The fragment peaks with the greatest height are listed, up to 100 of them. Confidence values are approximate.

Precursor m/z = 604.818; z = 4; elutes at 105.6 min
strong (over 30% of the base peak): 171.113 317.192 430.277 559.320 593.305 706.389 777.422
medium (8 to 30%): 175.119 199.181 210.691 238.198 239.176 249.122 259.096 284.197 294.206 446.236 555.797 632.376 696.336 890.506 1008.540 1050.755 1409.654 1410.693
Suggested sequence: VALIDGAFHDVDSSVLAFEIAAR
ID confidence: very likely
Runners-up: nothing close
Elemental formula: C109H170N28O34
Calculated mass: 2415.2434 Da
Explained intensity: 66%
Protein: Elongation factor G (fusA, A1B023)
Residues: 580-602
Protein's organism: Paracoccus denitrificans
Interpreted peaks:
b2	171.113
y1	175.119
b3	284.197
y3	317.192
y4	430.277
y5	559.320
y6	706.389
y7	777.422
y8	890.506
b14-18	1409.654

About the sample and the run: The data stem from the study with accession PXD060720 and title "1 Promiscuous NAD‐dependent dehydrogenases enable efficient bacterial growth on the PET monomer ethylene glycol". Sample origin: Paracoccus denitrificans SD1. Conditions of this sample: material: cells. Enzyme: trypsin. Peptides were fragmented with HCD and the spectra were recorded on Orbitrap Exploris 480.